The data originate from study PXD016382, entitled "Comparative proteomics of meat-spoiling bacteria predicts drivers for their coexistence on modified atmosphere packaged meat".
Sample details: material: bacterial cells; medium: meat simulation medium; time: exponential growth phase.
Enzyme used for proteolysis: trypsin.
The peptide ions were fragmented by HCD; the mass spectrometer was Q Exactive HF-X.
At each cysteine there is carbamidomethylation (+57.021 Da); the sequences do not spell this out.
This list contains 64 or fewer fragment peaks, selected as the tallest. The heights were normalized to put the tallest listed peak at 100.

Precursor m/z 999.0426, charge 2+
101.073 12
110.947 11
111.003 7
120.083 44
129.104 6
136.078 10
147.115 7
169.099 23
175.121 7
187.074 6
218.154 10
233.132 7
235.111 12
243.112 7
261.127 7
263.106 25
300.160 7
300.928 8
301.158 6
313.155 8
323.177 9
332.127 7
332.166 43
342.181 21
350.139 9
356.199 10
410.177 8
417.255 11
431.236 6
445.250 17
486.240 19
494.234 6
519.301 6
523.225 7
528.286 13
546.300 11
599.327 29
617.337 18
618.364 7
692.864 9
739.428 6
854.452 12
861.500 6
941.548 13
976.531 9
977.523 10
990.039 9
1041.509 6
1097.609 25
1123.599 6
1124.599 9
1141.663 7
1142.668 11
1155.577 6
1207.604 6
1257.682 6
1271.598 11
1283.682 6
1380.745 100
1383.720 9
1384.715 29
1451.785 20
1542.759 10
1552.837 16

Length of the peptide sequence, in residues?
Residues: 17.

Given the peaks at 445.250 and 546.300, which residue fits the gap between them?
The gap equals 101.050 and corresponds to threonine (T), which has a residue mass of 101.048.

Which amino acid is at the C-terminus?
Arginine, R.

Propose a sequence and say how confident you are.
PAYLTAPWPVLEQELNR (high, 99%)

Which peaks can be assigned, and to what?
  175.121 y1
  1097.609 y9
  1283.682 y10
  1380.745 y11
  1451.785 y12
  1552.837 y13
  169.099 b2
  332.166 b3
  445.250 b4
  546.300 b5
  617.337 b6
  528.286 b5-H2O
  599.327 b6-H2O
  417.255 a4
  990.039 precursor-H2O^2
  235.111 int AY
  101.073 Imm-Q
  136.078 Imm-Y